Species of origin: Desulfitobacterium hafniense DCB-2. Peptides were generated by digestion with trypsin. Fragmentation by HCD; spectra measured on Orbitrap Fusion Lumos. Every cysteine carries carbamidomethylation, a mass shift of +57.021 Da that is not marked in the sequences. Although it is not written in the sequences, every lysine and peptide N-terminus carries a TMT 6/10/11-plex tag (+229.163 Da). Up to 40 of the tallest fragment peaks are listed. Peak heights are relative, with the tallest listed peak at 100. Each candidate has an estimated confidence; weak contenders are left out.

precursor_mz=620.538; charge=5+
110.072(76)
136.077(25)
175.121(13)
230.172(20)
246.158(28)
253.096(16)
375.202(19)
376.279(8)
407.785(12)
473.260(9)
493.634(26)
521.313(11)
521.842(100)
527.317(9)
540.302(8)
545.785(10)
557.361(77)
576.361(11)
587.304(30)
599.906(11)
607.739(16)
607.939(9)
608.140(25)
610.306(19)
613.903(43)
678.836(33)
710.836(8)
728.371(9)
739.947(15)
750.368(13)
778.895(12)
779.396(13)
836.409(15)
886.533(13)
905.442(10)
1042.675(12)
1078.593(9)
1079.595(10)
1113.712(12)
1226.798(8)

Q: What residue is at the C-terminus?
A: It is arginine (R).

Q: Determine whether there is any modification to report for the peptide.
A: Yes, the peptide has oxidation on M14.

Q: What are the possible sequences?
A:
  KLNLDAIHDTVHEM[Oxidation]CKDEAR [very strong]

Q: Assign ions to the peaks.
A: 110.072 H immonium, 175.121 y1+, 230.172 whole tag, 246.158 y2+, 253.096 internal-HD, 375.202 y3+, 407.785 b3++, 493.634 b9+++, 521.842 b5++, 527.317 b10+++, 557.361 b6++, 607.739 p-CH4SO^5, 607.939 p-CH4SO^5 isotope, 608.140 p-CH4SO^5 2nd isotope, 613.903 b7++, 678.836 y9-CH4SO++, 710.836 y9++, 739.947 b9++, 1042.675 b5+, 1113.712 b6+, 1226.798 b7+

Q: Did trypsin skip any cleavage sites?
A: Yes, 2; the enzyme did not cut after K1 and K16.

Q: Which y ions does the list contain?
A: y1, y2, y3 and y9.

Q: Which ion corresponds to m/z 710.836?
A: Assignment for m/z 710.836: y9++, i.e. the last 9 residues (HEMCKDEAR), charge 2+.